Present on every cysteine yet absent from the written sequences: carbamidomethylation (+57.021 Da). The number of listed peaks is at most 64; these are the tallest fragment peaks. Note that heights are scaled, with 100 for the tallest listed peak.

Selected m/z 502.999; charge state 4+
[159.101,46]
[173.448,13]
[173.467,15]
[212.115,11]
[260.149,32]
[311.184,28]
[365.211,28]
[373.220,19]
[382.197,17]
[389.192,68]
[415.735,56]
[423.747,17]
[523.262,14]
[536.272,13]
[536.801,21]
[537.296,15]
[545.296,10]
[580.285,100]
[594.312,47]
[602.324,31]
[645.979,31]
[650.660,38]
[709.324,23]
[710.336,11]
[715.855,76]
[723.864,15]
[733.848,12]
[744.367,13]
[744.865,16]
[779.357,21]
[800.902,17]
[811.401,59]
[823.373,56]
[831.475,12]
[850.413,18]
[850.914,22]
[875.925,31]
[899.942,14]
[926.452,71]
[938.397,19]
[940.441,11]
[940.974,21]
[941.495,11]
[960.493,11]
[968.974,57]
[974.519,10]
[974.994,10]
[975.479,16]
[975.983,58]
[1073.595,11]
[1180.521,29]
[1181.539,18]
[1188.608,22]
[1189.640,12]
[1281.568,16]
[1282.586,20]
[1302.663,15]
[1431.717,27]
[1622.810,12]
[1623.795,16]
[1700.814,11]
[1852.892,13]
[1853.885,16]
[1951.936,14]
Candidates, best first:
1. GHVDPGENDLETALRETR - 99%
Modified residues: none | Share of listed intensity explained: 63% | Backbone bonds with an ion: 14 of 17 | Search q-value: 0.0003 | Protein: Bis(5'-nucleosyl)-tetraphosphatase [asymmetrical] (Nudt2, P56380) | Order taken from the database: D4-P5, L10-E11, A13-L14
Fragment annotation:
| m/z | ion |
|---|---|
| 159.101 | z1 |
| 260.149 | z2 |
| 389.192 | z3 |
| 545.296 | z4 |
| 365.211 | z6^2+ |
| 415.735 | z7^2+ |
| 536.801 | z9^2+ |
| 594.312 | z10^2+ |
| 715.855 | z12^2+ |
| 744.367 | z13^2+ |
| 850.413 | z15^2+ |
| 899.942 | z16^2+ |
| 645.979 | z17^3+ |
| 212.115 | c2 |
| 311.184 | c3 |
| 523.262 | c5 |
| 580.285 | c6 |
| 709.324 | c7 |
| 823.373 | c8 |
| 938.397 | c9 |
| 1180.521 | c11 |
| 1281.568 | c12 |
| 811.401 | c15^2+ |
| 875.925 | c16^2+ |
| 926.452 | c17^2+ |
| 831.475 | z7+H |
| 1073.595 | z9+H |
| 1302.663 | z11+H |
| 1431.717 | z12+H |
| 1700.814 | z15+H |
| 744.865 | z13^2+ 13C |
| 850.914 | z15^2+ 13C |

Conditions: Organism(s): Mus musculus. Sample conditions: run type: fraction series; strain: C57BL/6; material: cerebellum; extract: synaptosome fraction; treatment: DSSO cross-linking; fraction: SCX fraction 19. The digest was prepared with trypsin. Data were collected with ETD fragmentation on LTQ Orbitrap Elite.